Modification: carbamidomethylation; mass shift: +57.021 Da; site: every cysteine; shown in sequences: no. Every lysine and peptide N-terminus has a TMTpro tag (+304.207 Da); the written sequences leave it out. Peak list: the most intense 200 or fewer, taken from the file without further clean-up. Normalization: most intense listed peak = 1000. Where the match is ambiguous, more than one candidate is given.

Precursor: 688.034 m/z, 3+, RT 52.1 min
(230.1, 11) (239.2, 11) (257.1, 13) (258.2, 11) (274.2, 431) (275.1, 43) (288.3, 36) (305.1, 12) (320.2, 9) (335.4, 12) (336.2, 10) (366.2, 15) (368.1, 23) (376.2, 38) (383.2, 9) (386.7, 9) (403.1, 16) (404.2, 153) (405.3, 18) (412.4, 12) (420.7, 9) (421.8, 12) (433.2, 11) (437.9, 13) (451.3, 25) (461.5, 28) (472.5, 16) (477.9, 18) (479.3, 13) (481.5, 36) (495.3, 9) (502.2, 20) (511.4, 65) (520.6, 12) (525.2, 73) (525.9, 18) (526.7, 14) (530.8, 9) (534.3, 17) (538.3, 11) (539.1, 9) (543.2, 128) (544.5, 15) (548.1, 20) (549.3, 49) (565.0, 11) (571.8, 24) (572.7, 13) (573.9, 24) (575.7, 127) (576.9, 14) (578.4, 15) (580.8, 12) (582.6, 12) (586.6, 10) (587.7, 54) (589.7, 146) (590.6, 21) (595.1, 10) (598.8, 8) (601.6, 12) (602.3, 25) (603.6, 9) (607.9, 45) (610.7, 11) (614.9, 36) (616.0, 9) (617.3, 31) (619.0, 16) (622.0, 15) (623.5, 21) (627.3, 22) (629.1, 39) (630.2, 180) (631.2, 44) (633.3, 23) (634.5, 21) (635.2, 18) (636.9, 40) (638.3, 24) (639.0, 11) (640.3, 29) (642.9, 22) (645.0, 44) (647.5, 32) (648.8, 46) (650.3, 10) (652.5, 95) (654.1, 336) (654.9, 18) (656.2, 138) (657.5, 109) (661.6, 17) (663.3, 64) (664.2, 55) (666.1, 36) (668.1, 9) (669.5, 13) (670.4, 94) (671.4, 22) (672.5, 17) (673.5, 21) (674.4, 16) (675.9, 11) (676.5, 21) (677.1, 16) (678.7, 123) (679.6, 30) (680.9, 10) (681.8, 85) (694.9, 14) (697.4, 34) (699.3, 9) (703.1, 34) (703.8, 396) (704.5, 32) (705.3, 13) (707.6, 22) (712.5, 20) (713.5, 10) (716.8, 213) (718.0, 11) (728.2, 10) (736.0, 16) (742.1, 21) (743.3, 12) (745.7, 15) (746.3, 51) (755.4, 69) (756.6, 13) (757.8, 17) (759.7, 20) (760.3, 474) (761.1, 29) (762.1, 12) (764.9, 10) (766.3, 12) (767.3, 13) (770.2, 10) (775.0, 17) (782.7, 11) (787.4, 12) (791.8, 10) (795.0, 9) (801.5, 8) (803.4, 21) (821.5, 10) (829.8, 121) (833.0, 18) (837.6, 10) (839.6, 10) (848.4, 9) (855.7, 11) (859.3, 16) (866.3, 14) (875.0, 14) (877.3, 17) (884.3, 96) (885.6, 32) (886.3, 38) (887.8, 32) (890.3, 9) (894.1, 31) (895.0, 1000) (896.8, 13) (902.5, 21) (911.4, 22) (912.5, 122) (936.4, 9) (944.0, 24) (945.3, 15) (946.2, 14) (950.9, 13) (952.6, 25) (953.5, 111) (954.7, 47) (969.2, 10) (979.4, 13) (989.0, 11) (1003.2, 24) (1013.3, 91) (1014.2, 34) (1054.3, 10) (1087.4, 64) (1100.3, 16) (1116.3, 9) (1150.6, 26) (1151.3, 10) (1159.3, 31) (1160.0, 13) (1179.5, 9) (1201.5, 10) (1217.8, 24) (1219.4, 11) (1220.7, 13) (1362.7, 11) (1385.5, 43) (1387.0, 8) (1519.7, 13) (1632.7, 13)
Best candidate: VPEGPGAHEEVLPGDVR
Reliability: very strong
Close rivals: nothing close
PTMs: only the fixed ones
Molecular formula: C84[13C]7H145N23[15N]2O29
Explained intensity: 53%
From protein: Tenascin-X (TNXB, P22105)
Organism: Homo sapiens
Observed mass: 2061.080 Da
Order not fixed by the main ion series: P2-E3, G4-A7, P13-D15, V16-R17
Ion assignments: 274.2 [y2], 376.2 [a1], 404.2 [b1], 405.3 [b1 iso1], 543.2 [y5], 575.7 [y10^2], 589.7 [b9^2], 630.2 [b3], 631.2 [b3 iso1], 638.3 [y6-18], 654.1 [b10^2], 656.2 [y6], 703.8 [b11^2], 716.8 [y14^2], 755.4 [y7], 756.6 [y7 iso1], 760.3 [b12^2], 829.8 [y16^2], 884.3 [y8], 895.0 [b15^2], 912.5 [b7], 1013.3 [y9], 1014.2 [y9 iso1], 1150.6 [y10]

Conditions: The sample originates from Homo sapiens. Cleaved with trypsin. Mass spectrometer Orbitrap Fusion Lumos, fragmentation CID. MS2 resolution: low (0.5 m/z tolerance).